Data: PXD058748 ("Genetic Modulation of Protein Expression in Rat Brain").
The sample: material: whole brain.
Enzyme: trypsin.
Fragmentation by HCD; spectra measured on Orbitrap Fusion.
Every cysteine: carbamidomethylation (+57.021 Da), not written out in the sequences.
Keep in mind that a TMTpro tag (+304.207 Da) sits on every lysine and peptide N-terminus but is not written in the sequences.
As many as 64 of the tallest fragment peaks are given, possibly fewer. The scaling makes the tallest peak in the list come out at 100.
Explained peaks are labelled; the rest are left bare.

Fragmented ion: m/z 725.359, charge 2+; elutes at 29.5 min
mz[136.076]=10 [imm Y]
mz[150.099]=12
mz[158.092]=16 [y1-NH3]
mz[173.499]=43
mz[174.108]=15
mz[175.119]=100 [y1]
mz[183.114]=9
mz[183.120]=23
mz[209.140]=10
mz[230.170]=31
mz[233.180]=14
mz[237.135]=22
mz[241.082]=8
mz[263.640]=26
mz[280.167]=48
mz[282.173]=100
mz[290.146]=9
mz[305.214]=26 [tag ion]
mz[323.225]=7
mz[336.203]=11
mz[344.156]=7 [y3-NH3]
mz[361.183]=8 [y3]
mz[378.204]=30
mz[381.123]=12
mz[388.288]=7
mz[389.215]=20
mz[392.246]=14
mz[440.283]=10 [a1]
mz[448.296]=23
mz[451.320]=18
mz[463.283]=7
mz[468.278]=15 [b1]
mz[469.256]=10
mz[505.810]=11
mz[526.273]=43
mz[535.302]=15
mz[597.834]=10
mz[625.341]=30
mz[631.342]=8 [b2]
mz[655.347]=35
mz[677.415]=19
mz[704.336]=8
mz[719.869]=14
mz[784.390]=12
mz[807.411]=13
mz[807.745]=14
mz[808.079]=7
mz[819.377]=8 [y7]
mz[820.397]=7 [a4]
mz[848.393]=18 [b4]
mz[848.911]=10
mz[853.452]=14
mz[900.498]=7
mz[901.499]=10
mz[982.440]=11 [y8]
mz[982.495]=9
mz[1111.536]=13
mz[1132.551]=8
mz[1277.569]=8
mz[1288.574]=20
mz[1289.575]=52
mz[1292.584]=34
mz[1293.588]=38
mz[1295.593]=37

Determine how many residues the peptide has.
Length: 9 residues.

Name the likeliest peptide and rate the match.
YYGCIQGER
Match confidence: 98%

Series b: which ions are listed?
b1, b2 and b4.

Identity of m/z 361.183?
The signal at m/z 361.183 corresponds to y3, namely the last 3 residues (GER), charge 1+.

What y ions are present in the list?
y1, y3, y7 and y8.

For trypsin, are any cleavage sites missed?
None were missed.